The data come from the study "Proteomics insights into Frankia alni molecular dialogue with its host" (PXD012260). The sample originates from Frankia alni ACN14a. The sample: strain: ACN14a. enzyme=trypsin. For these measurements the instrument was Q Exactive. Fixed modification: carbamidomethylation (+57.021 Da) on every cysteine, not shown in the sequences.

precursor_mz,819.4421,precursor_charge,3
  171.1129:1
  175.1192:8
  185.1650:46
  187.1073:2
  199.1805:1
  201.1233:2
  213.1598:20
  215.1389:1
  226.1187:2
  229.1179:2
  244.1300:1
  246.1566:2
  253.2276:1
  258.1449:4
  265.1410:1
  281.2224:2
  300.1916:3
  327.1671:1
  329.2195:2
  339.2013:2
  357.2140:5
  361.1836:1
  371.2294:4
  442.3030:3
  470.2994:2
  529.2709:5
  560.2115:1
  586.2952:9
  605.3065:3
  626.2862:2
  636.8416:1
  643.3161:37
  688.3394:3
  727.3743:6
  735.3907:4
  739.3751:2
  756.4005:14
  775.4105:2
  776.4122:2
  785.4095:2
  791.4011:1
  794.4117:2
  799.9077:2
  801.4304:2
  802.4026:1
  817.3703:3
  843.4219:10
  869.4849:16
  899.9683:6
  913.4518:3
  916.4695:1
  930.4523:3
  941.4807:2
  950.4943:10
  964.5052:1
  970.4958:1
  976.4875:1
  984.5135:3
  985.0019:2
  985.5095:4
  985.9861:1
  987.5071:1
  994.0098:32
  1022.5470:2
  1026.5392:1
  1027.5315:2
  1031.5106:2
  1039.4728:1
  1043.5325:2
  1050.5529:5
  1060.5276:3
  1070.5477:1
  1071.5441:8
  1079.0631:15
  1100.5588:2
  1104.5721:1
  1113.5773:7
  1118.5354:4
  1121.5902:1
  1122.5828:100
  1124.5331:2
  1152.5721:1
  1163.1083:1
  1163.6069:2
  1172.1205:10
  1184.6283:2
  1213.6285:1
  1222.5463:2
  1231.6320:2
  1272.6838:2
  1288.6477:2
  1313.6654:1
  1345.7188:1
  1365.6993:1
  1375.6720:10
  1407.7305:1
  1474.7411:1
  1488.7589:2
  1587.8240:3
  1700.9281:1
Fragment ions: internal GL 171.1129; y1 175.1192; a2 185.1650; internal VS 187.1073; internal LS 201.1233; b2 213.1598; internal TL 215.1389; internal GPA 226.1187; internal DL 229.1179; internal VSG 244.1300; internal SGL 258.1449; y5++ 265.1410; b3 300.1916; a4 329.2195; b4-H2O 339.2013; b4 357.2140; y3 361.1836; a5 442.3030; b5 470.2994; y5 529.2709; y6 586.2952; y7-NH3 626.2862; b12++ 636.8416; y7 643.3161; y14++ 735.3907; y8-NH3 739.3751; y8 756.4005; b15-H2O++ 785.4095; y15-NH3++ 791.4011; b15++ 794.4117; y15++ 799.9077; y16++ 843.4219; y9 869.4849; y17++ 899.9683; y18-H2O++ 941.4807; y18++ 950.4943; y10 984.5135; y19-H2O++ 985.0019; y19-H2O++ M+1 985.5095; y19++ 994.0098; y20++ 1050.5529; y21-NH3++ 1070.5477; y11 1071.5441; y21++ 1079.0631; y22-H2O++ 1113.5773; y22++ 1122.5828; y23-H2O++ 1163.1083; y23-NH3++ 1163.6069; y23++ 1172.1205; y12 1184.6283; b12 1272.6838; y13 1313.6654; b15 1587.8240
Ranking:
  IVSGLSTLSEREISDLLGGPAGER	very high
Mods: none | Formula: C104H178N30O38 | Monoisotopic mass: 2455.2918 Da | Mass error: +5.1 ppm | Matched intensity: 81% | Protein match: SCP2 domain-containing protein (FRAAL5608, Q0RE70) | Organism: Frankia alni | Observed mass: 2455.304 Da | Order taken from the database: P20-A21, G22-E23